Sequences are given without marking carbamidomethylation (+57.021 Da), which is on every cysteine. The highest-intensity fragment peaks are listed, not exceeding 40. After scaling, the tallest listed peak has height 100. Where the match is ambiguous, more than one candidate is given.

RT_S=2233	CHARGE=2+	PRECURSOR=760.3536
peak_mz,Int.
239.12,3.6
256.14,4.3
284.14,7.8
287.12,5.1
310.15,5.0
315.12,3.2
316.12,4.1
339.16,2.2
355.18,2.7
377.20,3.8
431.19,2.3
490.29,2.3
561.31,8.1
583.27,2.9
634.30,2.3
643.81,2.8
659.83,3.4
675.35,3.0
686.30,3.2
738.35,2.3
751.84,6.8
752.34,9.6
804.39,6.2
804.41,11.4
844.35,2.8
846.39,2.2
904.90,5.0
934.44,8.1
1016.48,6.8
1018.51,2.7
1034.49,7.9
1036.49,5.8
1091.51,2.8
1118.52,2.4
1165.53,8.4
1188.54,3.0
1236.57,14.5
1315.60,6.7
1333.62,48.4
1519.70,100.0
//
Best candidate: WPAMTENEALAMR
Estimated confidence: confident
Formula: C65H102N18O20S2
Bond coverage: 8 of 12
Source protein: Toxin protein module HipA (CCNA_00482, A0A0H3C5Z1)
Residues: 188-200
Species: Caulobacter vibrioides
Labelled peaks:
256.14 → a2
284.14 → b2
355.18 → b3
377.20 → y3
490.29 → y4
561.31 → y5
583.27 → y10^2
751.84 → p-NH3^2
752.34 → p-NH3^2 isotope
804.41 → y7
1016.48 → y9-H2O
1034.49 → y9
1165.53 → y10
1236.57 → y11
1315.60 → y12-H2O
1333.62 → y12
1519.70 → p

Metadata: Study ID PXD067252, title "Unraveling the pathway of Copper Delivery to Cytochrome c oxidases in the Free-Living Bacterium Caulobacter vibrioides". The sample analysed here came from Caulobacter vibrioides NA1000. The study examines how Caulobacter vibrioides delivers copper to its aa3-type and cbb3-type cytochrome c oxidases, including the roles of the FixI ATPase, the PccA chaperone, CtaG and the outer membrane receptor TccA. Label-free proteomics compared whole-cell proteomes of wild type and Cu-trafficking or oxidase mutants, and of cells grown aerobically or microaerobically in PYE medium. The sample: strain: NA1000; material: whole cells. The enzyme used for digestion was trypsin. MS instrument: timsTOF Pro.